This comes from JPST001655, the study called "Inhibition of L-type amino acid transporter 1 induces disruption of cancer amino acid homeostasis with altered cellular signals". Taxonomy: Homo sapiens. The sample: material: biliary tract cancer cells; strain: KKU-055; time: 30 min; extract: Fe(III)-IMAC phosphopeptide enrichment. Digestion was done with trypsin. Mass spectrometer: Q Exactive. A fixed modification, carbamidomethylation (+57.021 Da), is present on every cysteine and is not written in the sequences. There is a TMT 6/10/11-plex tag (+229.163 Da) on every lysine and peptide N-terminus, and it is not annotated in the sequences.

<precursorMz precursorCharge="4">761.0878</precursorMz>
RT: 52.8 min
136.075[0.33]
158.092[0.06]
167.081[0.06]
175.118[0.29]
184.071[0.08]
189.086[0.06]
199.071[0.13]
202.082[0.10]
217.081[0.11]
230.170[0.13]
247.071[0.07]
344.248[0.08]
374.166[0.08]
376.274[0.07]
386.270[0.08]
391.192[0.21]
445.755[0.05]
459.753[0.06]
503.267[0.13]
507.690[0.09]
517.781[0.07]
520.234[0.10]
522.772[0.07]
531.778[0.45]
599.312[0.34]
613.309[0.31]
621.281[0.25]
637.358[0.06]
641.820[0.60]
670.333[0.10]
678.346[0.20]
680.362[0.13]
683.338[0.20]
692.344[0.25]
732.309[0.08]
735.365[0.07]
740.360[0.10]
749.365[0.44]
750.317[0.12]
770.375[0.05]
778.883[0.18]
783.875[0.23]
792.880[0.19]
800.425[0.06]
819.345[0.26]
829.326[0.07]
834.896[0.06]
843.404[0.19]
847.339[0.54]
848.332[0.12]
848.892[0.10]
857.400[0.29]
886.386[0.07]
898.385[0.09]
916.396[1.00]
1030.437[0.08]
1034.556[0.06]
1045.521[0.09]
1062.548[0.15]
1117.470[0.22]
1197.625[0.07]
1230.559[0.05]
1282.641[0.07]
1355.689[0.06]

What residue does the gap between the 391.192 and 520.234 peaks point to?
The gap equals 129.042 and corresponds to glutamate (E), which has a residue mass of 129.043.

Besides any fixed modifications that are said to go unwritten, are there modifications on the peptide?
Yes, list phosphorylation on S19.

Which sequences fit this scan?
RGPNYTSGYGTNSELSNPS(ph)ETESER (prob. 0.99)

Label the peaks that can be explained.
* 175.118 = y1
* 391.192 = y3
* 520.234 = y4
* 621.281 = y5
* 750.317 = y6
* 507.690 = y8²⁺
* 386.270 = b1
* 459.753 = b6²⁺
* 503.267 = b7²⁺
* 1062.548 = b8
* 531.778 = b8²⁺
* 613.309 = b9²⁺
* 1282.641 = b10
* 641.820 = b10²⁺
* 692.344 = b11²⁺
* 749.365 = b12²⁺
* 792.880 = b13²⁺
* 857.400 = b14²⁺
* 158.092 = y1-NH3
* 374.166 = y3-NH3
* 732.309 = y6-H2O
* 819.345 = y7-H3PO4
* 916.396 = y8-H3PO4
* 1030.437 = y9-H3PO4
* 1117.470 = y10-H3PO4
* 1230.559 = y11-H3PO4
* 637.358 = b4-NH3
* 800.425 = b5-NH3
* 1045.521 = b8-NH3
* 522.772 = b8-H2O²⁺
* 683.338 = b11-H2O²⁺
* 740.360 = b12-H2O²⁺
* 783.875 = b13-H2O²⁺
* 848.892 = b14-NH3²⁺
* 1034.556 = a8
* 184.071 = internal NS-H2O
* 189.086 = internal TS
* 199.071 = internal SE-H2O
* 202.082 = internal NS
* 217.081 = internal SE
* 136.075 = imm Y
* 230.170 = tag ion

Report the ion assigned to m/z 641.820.
Peak m/z 641.820 -> b10²⁺: the first 10 residues (RGPNYTSGYG), charge 2+.

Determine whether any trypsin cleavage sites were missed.
1 skipped, after R1.

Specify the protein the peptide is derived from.
RNA-binding protein FXR1 (FXR1, P51114), residues 391 to 415.

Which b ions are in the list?
b1, b6, b7, b8, b9, b10, b11, b12, b13 and b14.